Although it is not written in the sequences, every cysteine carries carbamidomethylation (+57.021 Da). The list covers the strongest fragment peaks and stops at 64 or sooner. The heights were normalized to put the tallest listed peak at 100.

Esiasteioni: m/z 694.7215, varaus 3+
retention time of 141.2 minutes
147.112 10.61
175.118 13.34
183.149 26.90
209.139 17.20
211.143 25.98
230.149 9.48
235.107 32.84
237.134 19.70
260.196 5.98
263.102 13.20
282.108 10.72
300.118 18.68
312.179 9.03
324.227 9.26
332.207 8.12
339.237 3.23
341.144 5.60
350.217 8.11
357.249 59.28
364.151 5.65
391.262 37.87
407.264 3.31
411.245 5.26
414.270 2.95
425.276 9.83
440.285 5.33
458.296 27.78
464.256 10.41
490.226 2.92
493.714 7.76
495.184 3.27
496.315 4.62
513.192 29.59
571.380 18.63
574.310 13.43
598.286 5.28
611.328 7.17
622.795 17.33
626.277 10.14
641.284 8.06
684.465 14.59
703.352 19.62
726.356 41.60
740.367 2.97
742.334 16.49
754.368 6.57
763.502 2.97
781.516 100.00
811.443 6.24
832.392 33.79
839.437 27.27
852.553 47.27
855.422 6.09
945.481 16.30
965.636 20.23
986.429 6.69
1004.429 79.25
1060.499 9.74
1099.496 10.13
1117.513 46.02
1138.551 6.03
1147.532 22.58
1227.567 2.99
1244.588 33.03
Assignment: DFTKPQDGDIIAPLITPLK 99%
PTMs: none | Chemical formula: C96H156N22O29 | Precursor error: +0.9 ppm | Intensity explained: 60% | Protein match: Deoxynucleoside triphosphate triphosphohydrolase SAMHD1 (Samhd1, Q60710) | Taxon: Mus musculus | Neutral mass: 2081.143 Da | Order not shown by the fragments: D1-F2, K4-D9
Ions assigned: y1 = 147.112, int(PL-CO) = 183.149, int(PL) = 211.143, int(TK) = 230.149, a2 = 235.107, y2 = 260.196, b2 = 263.102, int(PLI) = 324.227, y3-H2O = 339.237, int(PQD) = 341.144, y3 = 357.249, b3 = 364.151, y7++ = 391.262, int(PLIT) = 425.276, y4-H2O = 440.285, y4 = 458.296, b9-H2O++ = 493.714, int(PQDGD) = 513.192, y5 = 571.380, int(PQDGDI) = 626.277, y6 = 684.465, y7-H2O = 763.502, y7 = 781.516, y8 = 852.553, y9 = 965.636, b9 = 1004.429, b10-H2O = 1099.496, b10 = 1117.513

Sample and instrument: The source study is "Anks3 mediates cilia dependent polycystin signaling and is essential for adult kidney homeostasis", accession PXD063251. Sample from Mus musculus. Conditions of this sample: strain: Pkd1 flox/flox; Pax8rtTA; TetOCre; material: primary kidney cell culture; extract: anti-Anks3 immunoprecipitate, 75 kDa gel band. The proteins had been digested by trypsin. Mass spectrometer: Q Exactive Plus.